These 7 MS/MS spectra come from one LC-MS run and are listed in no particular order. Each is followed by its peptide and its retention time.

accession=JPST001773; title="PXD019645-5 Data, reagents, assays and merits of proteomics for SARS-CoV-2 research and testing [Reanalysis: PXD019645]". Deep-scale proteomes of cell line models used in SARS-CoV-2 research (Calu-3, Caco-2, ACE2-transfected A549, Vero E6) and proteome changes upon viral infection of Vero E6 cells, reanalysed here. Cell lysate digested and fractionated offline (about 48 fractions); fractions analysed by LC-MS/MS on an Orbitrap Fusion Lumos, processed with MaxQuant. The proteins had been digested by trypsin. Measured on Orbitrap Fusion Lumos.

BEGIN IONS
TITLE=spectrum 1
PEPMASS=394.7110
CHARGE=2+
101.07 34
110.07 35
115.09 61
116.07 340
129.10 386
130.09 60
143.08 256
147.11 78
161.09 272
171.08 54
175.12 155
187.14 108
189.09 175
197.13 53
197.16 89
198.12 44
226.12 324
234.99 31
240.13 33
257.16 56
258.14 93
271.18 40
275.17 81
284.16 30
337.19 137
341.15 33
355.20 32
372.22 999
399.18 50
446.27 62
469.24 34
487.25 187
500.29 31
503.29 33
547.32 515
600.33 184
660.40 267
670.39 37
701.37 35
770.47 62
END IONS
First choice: STLDPQK 0.99
Explained peaks: 101.07 imm Q; 129.10 y1-18; 130.09 y1-17; 147.11 y1; 161.09 a2; 171.08 b2-18; 189.09 b2; 198.12 internal-PQ-28; 226.12 internal-PQ; 257.16 y2-18; 258.14 y2-17; 275.17 y2; 284.16 b3-18; 341.15 internal-DPQ; 355.20 y3-17; 372.22 y3; 399.18 b4-18; 469.24 y4-18; 487.25 y4; 600.33 y5
RT (min): 3.3

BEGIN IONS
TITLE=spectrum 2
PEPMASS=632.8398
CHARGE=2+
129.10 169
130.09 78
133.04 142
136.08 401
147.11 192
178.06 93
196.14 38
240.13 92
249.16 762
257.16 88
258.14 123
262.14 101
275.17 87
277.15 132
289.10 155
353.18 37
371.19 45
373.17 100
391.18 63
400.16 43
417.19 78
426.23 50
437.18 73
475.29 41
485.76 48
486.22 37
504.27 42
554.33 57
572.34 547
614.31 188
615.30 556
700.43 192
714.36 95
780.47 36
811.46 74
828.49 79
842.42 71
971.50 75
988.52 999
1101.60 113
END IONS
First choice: YIC[Carbamidomethyl]QKPSIQK 0.99
Explained peaks: 129.10 y1-18; 130.09 y1-17; 133.04 imm C(cam); 136.08 imm Y; 147.11 y1; 249.16 a2; 257.16 y2-18; 258.14 y2-17; 275.17 y2; 277.15 b2; 289.10 internal-C[Carbamidomethyl]Q; 417.19 internal-C[Carbamidomethyl]QK; 437.18 b3; 475.29 y4; 485.76 y8-18^2+; 554.33 y5-18; 572.34 y5; 700.43 y6; 811.46 y7-17; 828.49 y7; 971.50 y8-17; 988.52 y8; 1101.60 y9
RT (min): 4.2

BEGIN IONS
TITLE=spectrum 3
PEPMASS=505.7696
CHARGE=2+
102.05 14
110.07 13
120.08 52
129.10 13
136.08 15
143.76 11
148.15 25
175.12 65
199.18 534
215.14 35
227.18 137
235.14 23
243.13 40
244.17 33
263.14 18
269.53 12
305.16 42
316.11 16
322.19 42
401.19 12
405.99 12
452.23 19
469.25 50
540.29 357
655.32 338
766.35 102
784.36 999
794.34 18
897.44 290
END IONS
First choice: LLEDAFFR 0.99
Explained peaks: 102.05 imm E; 120.08 imm F; 175.12 y1; 199.18 a2; 215.14 internal-LE-28; 227.18 b2; 243.13 internal-LE; 305.16 y2-17; 316.11 internal-EDA; 322.19 y2; 452.23 y3-17; 469.25 y3; 540.29 y4; 655.32 y5; 766.35 y6-18; 784.36 y6; 897.44 y7
RT (min): 12.6

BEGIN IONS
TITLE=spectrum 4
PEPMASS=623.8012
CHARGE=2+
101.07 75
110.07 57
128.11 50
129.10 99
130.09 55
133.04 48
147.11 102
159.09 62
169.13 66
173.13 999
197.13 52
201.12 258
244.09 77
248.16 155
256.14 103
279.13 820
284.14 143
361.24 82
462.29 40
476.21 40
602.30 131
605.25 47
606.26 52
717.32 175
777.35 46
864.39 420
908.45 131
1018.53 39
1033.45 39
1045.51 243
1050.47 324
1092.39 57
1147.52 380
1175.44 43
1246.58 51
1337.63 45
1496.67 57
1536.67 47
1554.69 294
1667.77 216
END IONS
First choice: VPWFDQQNGR 0.99
Explained peaks: 101.07 imm Q; 159.09 imm W; 169.13 a2; 197.13 b2; 602.30 y5; 717.32 y6; 864.39 y7; 1033.45 y8-17; 1050.47 y8; 1147.52 y9
RT (min): 9.4

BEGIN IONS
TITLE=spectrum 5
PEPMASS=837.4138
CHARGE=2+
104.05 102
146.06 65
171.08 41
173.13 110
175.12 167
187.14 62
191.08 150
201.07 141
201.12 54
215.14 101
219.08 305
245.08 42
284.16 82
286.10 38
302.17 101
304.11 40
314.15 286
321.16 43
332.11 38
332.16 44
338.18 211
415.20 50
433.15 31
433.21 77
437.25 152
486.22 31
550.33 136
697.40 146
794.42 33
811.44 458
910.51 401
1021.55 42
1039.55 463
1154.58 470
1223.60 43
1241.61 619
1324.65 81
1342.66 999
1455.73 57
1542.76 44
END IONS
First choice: MSITSDEVNFLVYR 0.99
Explained peaks: 104.05 imm M; 173.13 internal-SI-28; 175.12 y1; 187.14 internal-IT-28; 191.08 a2; 201.07 b2-18; 201.12 internal-SI; 215.14 internal-IT; 219.08 b2; 245.08 internal-DE; 284.16 internal-SIT-18; 286.10 internal-TSD-18; 302.17 internal-SIT; 304.11 internal-TSD; 314.15 b3-18; 321.16 y2-17; 332.11 internal-SDE; 332.16 b3; 338.18 y2; 415.20 b4-18; 433.15 internal-TSDE; 433.21 b4; 437.25 y3; 550.33 y4; 697.40 y5; 794.42 y6-17; 811.44 y6; 910.51 y7; 1021.55 y8-18; 1039.55 y8; 1154.58 y9; 1223.60 y10-18; 1241.61 y10; 1324.65 y11-18; 1342.66 y11
RT (min): 14.1

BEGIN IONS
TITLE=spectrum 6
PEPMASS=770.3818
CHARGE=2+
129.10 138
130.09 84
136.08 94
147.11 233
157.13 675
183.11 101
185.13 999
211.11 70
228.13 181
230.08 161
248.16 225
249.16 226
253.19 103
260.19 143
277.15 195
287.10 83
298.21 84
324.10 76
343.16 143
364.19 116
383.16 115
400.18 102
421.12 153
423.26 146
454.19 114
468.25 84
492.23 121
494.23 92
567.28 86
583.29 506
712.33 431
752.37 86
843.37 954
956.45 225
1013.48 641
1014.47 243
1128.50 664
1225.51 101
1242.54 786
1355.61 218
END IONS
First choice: LALNDGLMEC[Carbamidomethyl]YLK 0.99
Explained peaks: 129.10 y1-18; 130.09 y1-17; 136.08 imm Y; 147.11 y1; 157.13 a2; 185.13 b2; 228.13 internal-LN; 230.08 internal-ND; 249.16 internal-YL-28; 260.19 y2; 277.15 internal-YL; 287.10 internal-NDG; 298.21 b3; 324.10 internal-C[Carbamidomethyl]Y; 343.16 internal-LND; 400.18 internal-LNDG; 421.12 internal-MEC[Carbamidomethyl]; 423.26 y3; 567.28 b6-17; 583.29 y4; 712.33 y5; 843.37 y6; 956.45 y7; 1013.48 y8; 1128.50 y9; 1225.51 y10-17; 1242.54 y10
RT (min): 13.6

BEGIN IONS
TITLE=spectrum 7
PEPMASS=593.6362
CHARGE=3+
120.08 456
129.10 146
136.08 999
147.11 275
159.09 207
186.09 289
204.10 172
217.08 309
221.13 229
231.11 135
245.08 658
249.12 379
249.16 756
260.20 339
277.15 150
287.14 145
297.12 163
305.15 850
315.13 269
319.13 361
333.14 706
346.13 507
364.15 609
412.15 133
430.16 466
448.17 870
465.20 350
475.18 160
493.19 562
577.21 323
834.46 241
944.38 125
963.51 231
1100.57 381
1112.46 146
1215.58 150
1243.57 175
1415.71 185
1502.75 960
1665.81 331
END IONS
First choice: LYSSIDHESSTWIIK 0.99
Explained peaks: 129.10 y1-18; 136.08 imm Y; 147.11 y1; 159.09 imm W; 249.16 a2; 260.20 y2; 277.15 b2; 834.46 y7; 963.51 y8; 1100.57 y9; 1215.58 y10; 1415.71 y12; 1502.75 y13; 1665.81 y14
RT (min): 10.3